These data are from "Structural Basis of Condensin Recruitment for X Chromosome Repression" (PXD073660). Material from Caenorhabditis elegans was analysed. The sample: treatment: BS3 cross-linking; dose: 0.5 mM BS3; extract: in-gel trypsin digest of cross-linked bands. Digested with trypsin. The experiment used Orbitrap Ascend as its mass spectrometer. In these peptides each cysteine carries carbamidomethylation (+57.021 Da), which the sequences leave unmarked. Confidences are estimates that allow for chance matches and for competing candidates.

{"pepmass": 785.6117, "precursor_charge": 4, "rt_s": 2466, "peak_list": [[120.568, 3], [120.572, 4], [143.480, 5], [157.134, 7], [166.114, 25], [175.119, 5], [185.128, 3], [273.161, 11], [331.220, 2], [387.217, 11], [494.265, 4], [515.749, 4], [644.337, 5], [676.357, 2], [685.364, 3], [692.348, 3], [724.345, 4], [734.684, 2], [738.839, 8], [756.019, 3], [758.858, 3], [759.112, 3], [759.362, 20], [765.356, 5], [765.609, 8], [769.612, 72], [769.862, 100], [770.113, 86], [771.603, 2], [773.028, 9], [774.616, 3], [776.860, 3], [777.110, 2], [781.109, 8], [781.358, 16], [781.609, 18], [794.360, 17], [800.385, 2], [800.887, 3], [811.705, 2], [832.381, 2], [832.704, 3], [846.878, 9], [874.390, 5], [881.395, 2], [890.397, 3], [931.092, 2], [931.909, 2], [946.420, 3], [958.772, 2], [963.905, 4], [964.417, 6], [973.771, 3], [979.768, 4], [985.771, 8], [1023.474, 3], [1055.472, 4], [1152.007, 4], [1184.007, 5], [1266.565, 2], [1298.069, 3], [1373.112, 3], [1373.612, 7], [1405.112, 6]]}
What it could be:
1. RALTSDDDRPYADTDSM(ox)PEVDLDVDRR (confidence 99%)
Modifications: oxidation on M17
Chemical formula: C127H203N39O52S
Calculated monoisotopic mass: 3138.4160 Da
Share of listed intensity explained: 80%
Source protein: Chromosome condensation protein dpy-27 (dpy-27, P48996)
Position in protein: 7-33
Protein's organism: Caenorhabditis elegans
Observed mass: 3138.418 Da
Residues whose order the peaks leave open: R1-D6, P10-D13, T14-D15, P18-E19, V20-D21, L22-D23, V24-D25
Assignments:
166.11	y2++
175.12	y1+
273.16	y4++
331.22	y2+
387.22	y6++
494.27	y8++
515.75	b9++
644.34	b6+
692.35	y12-CH4SO++
724.35	y12++
738.84	b13++
756.02	y19+++
759.36	b7+
769.61	precursor-CH4SO++++
769.86	precursor-CH4SO++++ isotope
770.11	precursor-CH4SO++++ 2nd isotope
781.11	precursor-H2O++++
781.36	precursor-NH3++++
781.61	precursor-NH3++++ isotope
794.36	y20+++
800.39	y14-CH4SO++
800.89	y14-CH4SO++ isotope
832.38	y14++
832.70	y21+++
846.88	b15++
874.39	b8+
881.40	b16-H2O++
890.40	b16++
963.91	b17++
1023.47	y18-CH4SO++
1055.47	y18++
1184.01	b21++
1298.07	b23++
1405.11	b25++